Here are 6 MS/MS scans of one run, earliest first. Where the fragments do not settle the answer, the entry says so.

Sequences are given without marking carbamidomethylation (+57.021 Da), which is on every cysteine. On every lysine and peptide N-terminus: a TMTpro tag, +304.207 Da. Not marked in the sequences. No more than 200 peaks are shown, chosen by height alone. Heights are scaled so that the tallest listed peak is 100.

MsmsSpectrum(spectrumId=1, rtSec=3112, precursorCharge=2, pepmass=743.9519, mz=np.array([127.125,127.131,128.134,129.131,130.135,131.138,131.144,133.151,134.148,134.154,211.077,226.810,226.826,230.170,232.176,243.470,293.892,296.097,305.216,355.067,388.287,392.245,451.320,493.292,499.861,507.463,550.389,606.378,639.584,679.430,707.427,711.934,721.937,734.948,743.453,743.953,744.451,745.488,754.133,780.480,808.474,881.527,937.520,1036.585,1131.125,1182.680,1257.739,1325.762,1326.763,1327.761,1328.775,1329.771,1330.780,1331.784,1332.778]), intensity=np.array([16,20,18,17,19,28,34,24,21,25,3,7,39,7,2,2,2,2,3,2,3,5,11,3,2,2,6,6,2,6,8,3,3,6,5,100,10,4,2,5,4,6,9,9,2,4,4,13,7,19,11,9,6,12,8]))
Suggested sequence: STLTTEVK
Chance of being right: 99%
Error: -0.5 ppm | Cleavages seen: 7 of 7 | Organism: Bdellovibrio bacteriovorus
Explained peaks: 127.125 [tag reporter]; 127.131 [tag reporter]; 128.134 [tag reporter]; 129.131 [tag reporter]; 130.135 [tag reporter]; 131.138 [tag reporter]; 131.144 [tag reporter]; 133.151 [tag reporter]; 134.148 [tag reporter]; 134.154 [tag reporter]; 305.216 [intact tag]; 392.245 [b1]; 451.320 [y1]; 493.292 [b2]; 550.389 [y2]; 606.378 [b3]; 679.430 [y3]; 707.427 [b4]; 734.948 [p-H2O++]; 743.953 [p++]; 744.451 [p++ M+1]; 780.480 [y4]; 808.474 [b5]; 881.527 [y5]; 937.520 [b6]; 1036.585 [b7]

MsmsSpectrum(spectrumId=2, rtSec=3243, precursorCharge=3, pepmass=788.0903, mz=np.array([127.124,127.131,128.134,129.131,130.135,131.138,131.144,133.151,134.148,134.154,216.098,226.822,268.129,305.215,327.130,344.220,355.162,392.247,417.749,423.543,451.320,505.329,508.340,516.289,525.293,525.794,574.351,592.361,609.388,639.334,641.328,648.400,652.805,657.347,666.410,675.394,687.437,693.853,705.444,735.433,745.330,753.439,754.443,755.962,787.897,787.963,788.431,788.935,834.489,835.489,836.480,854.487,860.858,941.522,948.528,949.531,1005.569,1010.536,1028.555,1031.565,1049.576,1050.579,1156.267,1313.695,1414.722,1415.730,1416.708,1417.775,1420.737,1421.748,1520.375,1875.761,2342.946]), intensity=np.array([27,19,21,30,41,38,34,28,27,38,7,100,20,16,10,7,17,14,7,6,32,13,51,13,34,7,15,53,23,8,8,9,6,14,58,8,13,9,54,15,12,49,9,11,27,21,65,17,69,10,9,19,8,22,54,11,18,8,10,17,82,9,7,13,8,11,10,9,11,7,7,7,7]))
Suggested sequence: SLSIENTPSTSSTSGTGK
Chance of being right: 99%
Error: -1.3 ppm | Cleavages seen: 15 of 17 | Organism: Bdellovibrio bacteriovorus
Explained peaks: 127.124 [tag reporter]; 127.131 [tag reporter]; 128.134 [tag reporter]; 129.131 [tag reporter]; 130.135 [tag reporter]; 131.138 [tag reporter]; 131.144 [tag reporter]; 133.151 [tag reporter]; 134.148 [tag reporter]; 134.154 [tag reporter]; 216.098 [internal NT]; 305.215 [intact tag]; 392.247 [b1]; 451.320 [y1]; 505.329 [b2]; 508.340 [y2]; 574.351 [b3-H2O]; 592.361 [b3]; 609.388 [y3]; 648.400 [y4-H2O]; 657.347 [y11++]; 666.410 [y4]; 687.437 [b4-H2O]; 705.444 [b4]; 735.433 [y5-H2O]; 753.439 [y5]; 754.443 [y5 M+1]; 834.489 [b5]; 835.489 [b5 M+1]; 836.480 [y6-H2O]; 854.487 [y6]; 941.522 [y7]; 948.528 [b6]; 949.531 [b6 M+1]; 1010.536 [y8-H2O]; 1028.555 [y8]; 1031.565 [b7-H2O]; 1049.576 [b7]; 1050.579 [b7 M+1]; 1313.695 [y11]; 1414.722 [y12]; 1415.730 [y12 M+1]

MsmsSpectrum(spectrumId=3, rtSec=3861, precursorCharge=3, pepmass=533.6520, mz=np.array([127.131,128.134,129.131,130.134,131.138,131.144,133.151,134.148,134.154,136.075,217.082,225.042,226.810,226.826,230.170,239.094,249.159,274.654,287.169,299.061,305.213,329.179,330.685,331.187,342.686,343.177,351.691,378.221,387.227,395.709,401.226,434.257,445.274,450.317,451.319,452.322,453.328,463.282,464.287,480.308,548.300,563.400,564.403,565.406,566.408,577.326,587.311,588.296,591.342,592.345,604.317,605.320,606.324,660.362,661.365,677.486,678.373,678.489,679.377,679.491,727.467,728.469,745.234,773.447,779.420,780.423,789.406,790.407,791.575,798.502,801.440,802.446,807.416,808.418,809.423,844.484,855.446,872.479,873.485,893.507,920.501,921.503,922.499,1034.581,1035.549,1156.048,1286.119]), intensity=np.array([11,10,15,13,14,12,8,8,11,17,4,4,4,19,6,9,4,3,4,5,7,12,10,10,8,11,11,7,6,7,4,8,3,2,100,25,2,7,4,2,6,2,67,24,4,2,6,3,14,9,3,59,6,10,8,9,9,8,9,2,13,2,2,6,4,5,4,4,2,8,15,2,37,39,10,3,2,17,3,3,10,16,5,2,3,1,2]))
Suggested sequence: ENGPVAYLK
Chance of being right: 99%
Error: +1.1 ppm | Cleavages seen: 7 of 8 | Organism: Bdellovibrio bacteriovorus
Explained peaks: 127.131 [tag reporter]; 128.134 [tag reporter]; 129.131 [tag reporter]; 130.134 [tag reporter]; 131.138 [tag reporter]; 131.144 [tag reporter]; 133.151 [tag reporter]; 134.148 [tag reporter]; 134.154 [tag reporter]; 136.075 [imm(Y)]; 305.213 [intact tag]; 434.257 [b1]; 451.319 [y1]; 452.322 [y1 M+1]; 453.328 [y1 M+2]; 548.300 [b2]; 564.403 [y2]; 565.406 [y2 M+1]; 566.408 [y2 M+2]; 577.326 [a3]; 587.311 [b3-H2O]; 588.296 [b3-NH3]; 605.320 [b3]; 606.324 [b3 M+1]; 727.467 [y3]; 728.469 [y3 M+1]; 773.447 [a5]; 798.502 [y4]; 801.440 [b5]; 802.446 [b5 M+1]; 844.484 [a6]; 855.446 [b6-NH3]; 872.479 [b6]; 873.485 [b6 M+1]; 1035.549 [b7]
Another precursor seems to contribute: GTQSELLIK (3+), giving 463.282 [b2]; 591.342 [b3]; 677.486 [y3]; 678.373 [b4]; 807.416 [b5]; 920.501 [b6]

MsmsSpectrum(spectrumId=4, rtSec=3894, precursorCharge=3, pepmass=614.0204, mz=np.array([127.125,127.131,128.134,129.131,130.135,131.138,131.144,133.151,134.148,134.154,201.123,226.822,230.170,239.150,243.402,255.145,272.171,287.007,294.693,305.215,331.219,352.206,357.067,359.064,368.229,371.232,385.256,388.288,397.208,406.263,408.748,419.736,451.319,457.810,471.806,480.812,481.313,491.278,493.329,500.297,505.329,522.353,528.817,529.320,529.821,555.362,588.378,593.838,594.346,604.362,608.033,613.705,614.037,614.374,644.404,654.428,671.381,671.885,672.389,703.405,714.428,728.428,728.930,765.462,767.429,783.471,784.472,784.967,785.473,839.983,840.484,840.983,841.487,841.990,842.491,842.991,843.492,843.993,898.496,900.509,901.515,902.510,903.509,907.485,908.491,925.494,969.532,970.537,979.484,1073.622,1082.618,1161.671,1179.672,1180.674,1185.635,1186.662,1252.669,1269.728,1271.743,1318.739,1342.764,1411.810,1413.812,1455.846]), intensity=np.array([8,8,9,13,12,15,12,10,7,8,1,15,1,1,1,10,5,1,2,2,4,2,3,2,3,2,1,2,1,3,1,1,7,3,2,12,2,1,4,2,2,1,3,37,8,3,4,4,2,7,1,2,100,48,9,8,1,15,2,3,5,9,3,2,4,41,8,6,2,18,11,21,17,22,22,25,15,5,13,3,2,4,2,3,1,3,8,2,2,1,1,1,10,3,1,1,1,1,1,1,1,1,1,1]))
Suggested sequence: GELYASVIDHK
Chance of being right: 60%
Close rivals: GEIYASVIDHK (30%)
Leucine and isoleucine cannot be told apart here.
Explained peaks for the first candidate: 127.125 [tag reporter]; 127.131 [tag reporter]; 128.134 [tag reporter]; 129.131 [tag reporter]; 130.135 [tag reporter]; 131.138 [tag reporter]; 131.144 [tag reporter]; 133.151 [tag reporter]; 134.148 [tag reporter]; 134.154 [tag reporter]; 294.693 [y2++]; 305.215 [intact tag]; 352.206 [y3++]; 408.748 [y4++]; 451.319 [y1]; 491.278 [b2]; 588.378 [y2]; 604.362 [b3]; 703.405 [y3]; 767.429 [b4]; 907.485 [b6-H2O]; 908.491 [b6-H2O M+1]; 925.494 [b6]; 1073.622 [y7]; 1252.669 [b9]

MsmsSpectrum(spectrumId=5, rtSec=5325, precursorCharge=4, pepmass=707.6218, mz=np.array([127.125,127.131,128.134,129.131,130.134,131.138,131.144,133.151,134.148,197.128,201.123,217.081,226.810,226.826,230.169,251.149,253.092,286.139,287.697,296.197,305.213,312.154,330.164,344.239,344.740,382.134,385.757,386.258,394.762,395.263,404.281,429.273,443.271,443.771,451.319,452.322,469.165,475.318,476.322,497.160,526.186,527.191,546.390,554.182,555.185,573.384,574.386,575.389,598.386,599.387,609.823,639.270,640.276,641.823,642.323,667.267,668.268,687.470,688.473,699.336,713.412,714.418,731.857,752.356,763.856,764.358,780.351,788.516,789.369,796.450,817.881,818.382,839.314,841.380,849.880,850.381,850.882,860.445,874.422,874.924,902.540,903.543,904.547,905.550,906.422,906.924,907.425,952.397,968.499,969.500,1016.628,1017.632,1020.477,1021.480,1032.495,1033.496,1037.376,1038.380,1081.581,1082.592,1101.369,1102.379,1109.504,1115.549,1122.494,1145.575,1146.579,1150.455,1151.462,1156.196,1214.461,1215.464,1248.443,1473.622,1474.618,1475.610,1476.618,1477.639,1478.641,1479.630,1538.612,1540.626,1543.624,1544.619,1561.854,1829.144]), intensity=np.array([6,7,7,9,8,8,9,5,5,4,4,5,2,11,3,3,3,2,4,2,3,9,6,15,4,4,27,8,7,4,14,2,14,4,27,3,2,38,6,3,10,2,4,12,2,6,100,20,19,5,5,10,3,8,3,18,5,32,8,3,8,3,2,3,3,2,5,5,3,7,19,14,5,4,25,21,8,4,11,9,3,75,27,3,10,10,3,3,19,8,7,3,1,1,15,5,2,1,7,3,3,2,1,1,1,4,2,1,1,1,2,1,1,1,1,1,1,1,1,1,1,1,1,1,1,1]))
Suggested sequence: VAVLTDILGDEDHLGDM(ox)DFK
Chance of being right: 99%
Error: -0.9 ppm | Cleavages seen: 17 of 19 | Organism: Bdellovibrio bacteriovorus
Explained peaks: 127.125 [tag reporter]; 127.131 [tag reporter]; 128.134 [tag reporter]; 129.131 [tag reporter]; 130.134 [tag reporter]; 131.138 [tag reporter]; 131.144 [tag reporter]; 133.151 [tag reporter]; 134.148 [tag reporter]; 217.081 [internal TD]; 251.149 [internal HL]; 253.092 [internal DH]; 286.139 [internal LGD]; 305.213 [intact tag]; 312.154 [internal LTD-H2O]; 330.164 [internal LTD]; 382.134 [internal EDH]; 404.281 [b1]; 451.319 [y1]; 452.322 [y1 M+1]; 475.318 [b2]; 476.322 [b2 M+1]; 497.160 [internal DEDH]; 546.390 [a3]; 574.386 [b3]; 575.389 [b3 M+1]; 598.386 [y2]; 599.387 [y2 M+1]; 609.823 [y8-CH4SO++]; 641.823 [y8++]; 642.323 [y8++ M+1]; 687.470 [b4]; 688.473 [b4 M+1]; 699.336 [y9++]; 713.412 [y3]; 714.418 [y3 M+1]; 731.857 [y10-CH4SO++]; 763.856 [y10++]; 764.358 [y10++ M+1]; 788.516 [b5]; 796.450 [y4-CH4SO]; 817.881 [y12-CH4SO++]; 818.382 [y12-CH4SO++ M+1]; 849.880 [y12++]; 850.381 [y12++ M+1]; 850.882 [y12++ M+2]; 860.445 [y4]; 874.422 [y13-CH4SO++]; 874.924 [y13-CH4SO++ M+1]; 903.543 [b6]; 904.547 [b6 M+1]; 905.550 [b6 M+2]; 906.422 [y13++]; 906.924 [y13++ M+1]; 907.425 [y13++ M+2]; 968.499 [y6-CH4SO]; 969.500 [y6-CH4SO M+1]; 1016.628 [b7]; 1017.632 [b7 M+1]; 1020.477 [y15++]; 1032.495 [y6]; 1033.496 [y6 M+1]; 1081.581 [y7-CH4SO]; 1082.592 [y7-CH4SO M+1]; 1115.549 [b18++]; 1145.575 [y7]; 1146.579 [y7 M+1]

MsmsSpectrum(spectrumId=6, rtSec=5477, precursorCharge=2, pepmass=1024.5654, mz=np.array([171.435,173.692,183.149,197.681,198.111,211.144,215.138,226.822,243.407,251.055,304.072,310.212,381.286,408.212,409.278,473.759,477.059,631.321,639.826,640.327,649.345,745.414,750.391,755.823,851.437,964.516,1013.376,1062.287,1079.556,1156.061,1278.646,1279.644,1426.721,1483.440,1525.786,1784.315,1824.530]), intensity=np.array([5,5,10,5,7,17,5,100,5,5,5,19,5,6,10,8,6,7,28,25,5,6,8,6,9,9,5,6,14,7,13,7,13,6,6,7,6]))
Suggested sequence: DTQTTLDQAFVPLVVP
Chance of being right: 90%
Error: +0.0 ppm | Cleavages seen: 7 of 15 | Organism: Bdellovibrio bacteriovorus
Explained peaks: 215.138 [y2]; 409.278 [y4-H2O]; 649.345 [b3]; 750.391 [b4]; 851.437 [b5]; 964.516 [b6]; 1079.556 [b7]; 1278.646 [b9]; 1279.644 [b9 M+1]

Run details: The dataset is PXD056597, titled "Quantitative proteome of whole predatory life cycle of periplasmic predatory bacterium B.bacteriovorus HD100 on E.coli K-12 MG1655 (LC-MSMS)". Organism of origin: Bdellovibrio bacteriovorus HD100. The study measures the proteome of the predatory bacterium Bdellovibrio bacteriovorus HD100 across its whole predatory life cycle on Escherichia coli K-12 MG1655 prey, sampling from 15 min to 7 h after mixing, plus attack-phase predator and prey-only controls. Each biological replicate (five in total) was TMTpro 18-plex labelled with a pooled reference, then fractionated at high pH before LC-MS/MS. Conditions of this sample: strain: HD100 and K-12 MG1655; material: cell pellet; genotype: wild type; medium: Ca/HEPES buffer. The enzyme used for digestion was trypsin. Instrument | Orbitrap Fusion Lumos.